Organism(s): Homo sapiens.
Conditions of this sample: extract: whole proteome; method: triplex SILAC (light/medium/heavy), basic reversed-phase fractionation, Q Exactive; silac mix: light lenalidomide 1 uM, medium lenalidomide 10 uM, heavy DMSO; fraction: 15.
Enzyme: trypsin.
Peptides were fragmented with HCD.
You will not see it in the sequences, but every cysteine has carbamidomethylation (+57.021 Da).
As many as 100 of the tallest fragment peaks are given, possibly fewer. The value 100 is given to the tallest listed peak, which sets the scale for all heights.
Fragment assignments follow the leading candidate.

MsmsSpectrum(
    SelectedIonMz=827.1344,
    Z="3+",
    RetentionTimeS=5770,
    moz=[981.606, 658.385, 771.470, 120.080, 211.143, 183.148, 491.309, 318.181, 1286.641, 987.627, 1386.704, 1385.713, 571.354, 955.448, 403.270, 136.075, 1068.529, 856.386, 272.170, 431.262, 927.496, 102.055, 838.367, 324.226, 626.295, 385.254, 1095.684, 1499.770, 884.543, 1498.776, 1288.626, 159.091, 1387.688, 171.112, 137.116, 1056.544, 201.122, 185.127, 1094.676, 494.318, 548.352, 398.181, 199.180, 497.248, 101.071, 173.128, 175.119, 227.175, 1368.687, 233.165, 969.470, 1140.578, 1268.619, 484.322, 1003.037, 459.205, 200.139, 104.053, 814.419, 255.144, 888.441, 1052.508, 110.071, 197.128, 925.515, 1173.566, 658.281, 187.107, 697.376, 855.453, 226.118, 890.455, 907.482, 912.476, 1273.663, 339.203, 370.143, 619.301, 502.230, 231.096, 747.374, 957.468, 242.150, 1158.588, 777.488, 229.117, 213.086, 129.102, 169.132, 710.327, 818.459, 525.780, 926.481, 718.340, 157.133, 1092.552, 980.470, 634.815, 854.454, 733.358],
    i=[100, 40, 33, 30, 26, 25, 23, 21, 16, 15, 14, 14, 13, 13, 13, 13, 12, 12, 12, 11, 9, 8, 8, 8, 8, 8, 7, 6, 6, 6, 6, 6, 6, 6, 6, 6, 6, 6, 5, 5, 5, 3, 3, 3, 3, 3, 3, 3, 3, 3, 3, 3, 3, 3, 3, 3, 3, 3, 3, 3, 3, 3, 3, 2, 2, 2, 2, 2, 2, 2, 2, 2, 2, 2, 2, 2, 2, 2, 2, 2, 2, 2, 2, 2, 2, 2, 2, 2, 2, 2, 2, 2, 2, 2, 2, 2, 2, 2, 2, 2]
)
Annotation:
102.055: imm. E
120.080: imm. F
159.091: imm. W
171.112: b2
173.128: IS-CO internal
175.119: y1
183.148: IP-CO internal
187.107: SV internal
199.180: LI-CO internal
201.122: IS internal
211.143: IP internal
213.086: ET-H2O internal
227.175: LI internal
229.117: VE internal
231.096: ET internal
255.144: y2-NH3
272.170: y2
318.181: b3
324.226: LPL internal
385.254: y3
398.181: PWN internal
403.270: a4
431.262: b4
459.205: VETE internal
484.322: y4
491.309: y9²⁺
497.248: PWNV internal
571.354: y5
626.295: PWNVE internal
658.385: y6
771.470: y7
884.543: y8
927.496: b8
981.606: y9
1056.544: b9
1094.676: y10
1140.578: b10-NH3
1268.619: b11-H2O
1286.641: b11
1368.687: b12-NH3
1385.713: b12
1498.776: b13
1499.770: b13 M+1
Peptide: IGFIPWNVETEVLPLISSVLPR
ID confidence: very high, 99%
Mods: none
Chemical formula: C118H187N27O31
Intensity explained: 69%
Bond coverage: 16 of 21
Taxon: Homo sapiens
Measured neutral mass: 2478.381 Da
Stretches of unproven order: I1-G2, P5-V8, T10-E11